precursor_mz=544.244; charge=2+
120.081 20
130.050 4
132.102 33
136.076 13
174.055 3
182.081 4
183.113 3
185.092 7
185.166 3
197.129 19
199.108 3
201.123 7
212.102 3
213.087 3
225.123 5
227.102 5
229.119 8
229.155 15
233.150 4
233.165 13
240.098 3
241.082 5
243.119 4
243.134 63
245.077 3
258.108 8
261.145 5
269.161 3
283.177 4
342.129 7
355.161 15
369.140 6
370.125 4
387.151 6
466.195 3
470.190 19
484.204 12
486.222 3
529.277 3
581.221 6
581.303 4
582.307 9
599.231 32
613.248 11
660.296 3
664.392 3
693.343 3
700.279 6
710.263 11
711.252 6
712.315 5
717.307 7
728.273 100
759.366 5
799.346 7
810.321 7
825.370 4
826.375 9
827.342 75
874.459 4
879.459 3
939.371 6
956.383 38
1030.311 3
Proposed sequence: DPEQEEVEL - 0.98
Mods: none | Molecular formula: C45H70N10O21 | Calculated mass: 1086.4717 Da | Bond coverage: 7 of 8 | Measured neutral mass: 1086.473 Da
Assignments: {"y1": 132.102, "y2": 261.145, "b2": 213.087, "b3": 342.129, "b4": 470.190, "b5": 599.231, "b6": 728.273, "b7": 827.342, "b8": 956.383, "y2-H2O": 243.134, "b5-H2O": 581.221, "b6-H2O": 710.263, "b6-NH3": 711.252, "b7-NH3": 810.321, "a2": 185.092, "a6": 700.279, "a7": 799.346, "PE-CO internal": 199.108, "EV-CO internal": 201.123, "PE internal": 227.102, "EV internal": 229.119, "EQ-H2O internal": 240.098, "EQ internal": 258.108, "PEQ internal": 355.161, "EQE-H2O internal": 369.140, "EQE internal": 387.151, "PEQE internal": 484.204, "QEEV internal": 486.222, "PEQEE internal": 613.248, "PEQEEV internal": 712.315}

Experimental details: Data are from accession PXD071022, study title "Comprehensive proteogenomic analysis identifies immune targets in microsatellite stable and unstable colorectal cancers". The sample was sourced from Homo sapiens. No digest: the peptides were measured without adding a protease. Acquisition instrument: Orbitrap Ascend.